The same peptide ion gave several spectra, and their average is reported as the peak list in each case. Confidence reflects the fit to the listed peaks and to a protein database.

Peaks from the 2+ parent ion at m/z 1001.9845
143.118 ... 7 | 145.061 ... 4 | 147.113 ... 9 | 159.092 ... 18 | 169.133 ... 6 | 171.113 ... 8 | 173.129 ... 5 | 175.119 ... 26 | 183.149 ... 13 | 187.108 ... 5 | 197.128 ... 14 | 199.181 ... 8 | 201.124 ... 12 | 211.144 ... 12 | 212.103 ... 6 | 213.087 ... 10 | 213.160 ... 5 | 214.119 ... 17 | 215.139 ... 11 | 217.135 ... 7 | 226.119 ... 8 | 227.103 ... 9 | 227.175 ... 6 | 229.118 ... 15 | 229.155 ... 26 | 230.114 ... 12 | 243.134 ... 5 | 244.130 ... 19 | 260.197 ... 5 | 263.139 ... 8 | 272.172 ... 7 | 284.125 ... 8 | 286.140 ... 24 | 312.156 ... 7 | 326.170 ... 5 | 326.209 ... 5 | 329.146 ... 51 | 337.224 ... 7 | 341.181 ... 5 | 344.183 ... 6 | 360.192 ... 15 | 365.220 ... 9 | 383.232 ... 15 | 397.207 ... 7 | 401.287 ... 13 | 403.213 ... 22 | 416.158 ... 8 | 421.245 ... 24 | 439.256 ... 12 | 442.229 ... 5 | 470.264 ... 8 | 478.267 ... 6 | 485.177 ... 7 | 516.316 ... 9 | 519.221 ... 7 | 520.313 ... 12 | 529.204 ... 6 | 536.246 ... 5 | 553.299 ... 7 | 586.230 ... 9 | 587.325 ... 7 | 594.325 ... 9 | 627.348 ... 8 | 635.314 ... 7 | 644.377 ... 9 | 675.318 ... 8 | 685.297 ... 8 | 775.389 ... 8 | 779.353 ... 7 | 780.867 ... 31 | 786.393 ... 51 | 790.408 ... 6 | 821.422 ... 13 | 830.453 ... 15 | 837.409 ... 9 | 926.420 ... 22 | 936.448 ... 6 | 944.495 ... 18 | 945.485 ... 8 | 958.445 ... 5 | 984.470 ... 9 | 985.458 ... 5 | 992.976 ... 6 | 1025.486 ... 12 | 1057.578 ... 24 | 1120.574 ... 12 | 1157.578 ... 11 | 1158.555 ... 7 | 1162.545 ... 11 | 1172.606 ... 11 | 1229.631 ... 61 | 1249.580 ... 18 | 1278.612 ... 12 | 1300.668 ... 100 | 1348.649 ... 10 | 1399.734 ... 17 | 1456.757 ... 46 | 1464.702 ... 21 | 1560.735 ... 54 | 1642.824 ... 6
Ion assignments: immonium W (159.092), y1 (175.119), internal GDL (286.140), y3 (401.287), internal N[Deamidated]GWG (416.158), internal QDLL (470.264), y4 (516.316), b5-H2O (529.204), b6-H2O (586.230), y5-NH3 (627.348), y5 (644.377), b7-H2O (685.297), y6 (830.453), y7 (944.495), y7 isotope (945.485), p-H2O 2+ (992.976), y8 (1057.578), y9 (1172.606), y10 (1229.631), y11 (1300.668), y12 (1399.734), y13 (1456.757), y14 (1642.824)
Call: TSN[Deamidated]GWGVAGDLNWQDLLR
How sure: confident
Other candidates: none
Modified residues: deamidation on N3
Elemental formula: C88H131N25O29
Share of listed intensity explained: 34%
Bonds covered: 13 of 17
Order taken from the database: T1-G4

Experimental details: Organism of origin: Escherichia coli. Which fragmentation method? HCD.